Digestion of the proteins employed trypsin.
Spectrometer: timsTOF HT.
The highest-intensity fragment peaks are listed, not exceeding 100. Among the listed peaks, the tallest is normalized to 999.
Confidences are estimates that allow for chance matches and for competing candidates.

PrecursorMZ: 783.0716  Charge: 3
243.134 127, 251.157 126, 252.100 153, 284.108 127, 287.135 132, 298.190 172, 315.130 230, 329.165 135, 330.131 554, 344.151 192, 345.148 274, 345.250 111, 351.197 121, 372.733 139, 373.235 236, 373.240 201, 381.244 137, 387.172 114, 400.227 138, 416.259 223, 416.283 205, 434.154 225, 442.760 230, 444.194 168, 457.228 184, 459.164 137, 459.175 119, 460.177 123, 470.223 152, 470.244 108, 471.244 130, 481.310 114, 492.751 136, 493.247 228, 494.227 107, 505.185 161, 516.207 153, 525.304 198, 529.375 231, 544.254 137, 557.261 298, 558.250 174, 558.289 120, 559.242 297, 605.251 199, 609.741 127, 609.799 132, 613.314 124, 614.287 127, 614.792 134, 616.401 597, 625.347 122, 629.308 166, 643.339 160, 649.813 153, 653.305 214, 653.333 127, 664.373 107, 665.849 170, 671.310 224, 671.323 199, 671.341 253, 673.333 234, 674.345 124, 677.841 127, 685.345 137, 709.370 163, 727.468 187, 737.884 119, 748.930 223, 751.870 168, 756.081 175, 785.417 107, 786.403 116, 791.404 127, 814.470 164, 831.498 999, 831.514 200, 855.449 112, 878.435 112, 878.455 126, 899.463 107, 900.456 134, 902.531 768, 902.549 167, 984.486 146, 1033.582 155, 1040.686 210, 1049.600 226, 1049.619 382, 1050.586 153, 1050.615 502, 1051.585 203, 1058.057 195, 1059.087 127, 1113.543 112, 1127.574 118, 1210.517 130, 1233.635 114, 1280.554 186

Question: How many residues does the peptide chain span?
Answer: The peptide has 22 residues.

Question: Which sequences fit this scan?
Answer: VDDLDLIEANEAFASQSLAVVK - 0.99

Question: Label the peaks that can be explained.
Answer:
| m/z | ion |
|---|---|
| 287.14 | internal ASQ |
| 315.13 | internal EAN |
| 330.13 | b3+ |
| 345.25 | y3+ |
| 372.73 | y7++ |
| 416.26 | y8++ |
| 416.28 | y4+ |
| 442.76 | y9-H2O++ |
| 457.23 | internal DLDL |
| 459.18 | internal DDLD |
| 471.24 | internal DLIE |
| 525.30 | y10++ |
| 529.38 | y5+ |
| 558.25 | b5+ |
| 616.40 | y6+ |
| 625.35 | y12++ |
| 653.31 | b6-H2O+ |
| 671.32 | b6+ |
| 709.37 | y14-NH3++ |
| 814.47 | y8-NH3+ |
| 831.50 | y8+ |
| 902.53 | y9+ |
| 984.49 | b9+ |
| 1049.60 | y10+ |
| 1058.06 | y20-H2O++ |

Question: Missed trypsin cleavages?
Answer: None were missed.

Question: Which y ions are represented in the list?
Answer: y3, y4, y5, y6, y7, y8, y9, y10 and y12.

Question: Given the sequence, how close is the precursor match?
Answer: Calc. m/z 783.0724, error -1.1 ppm.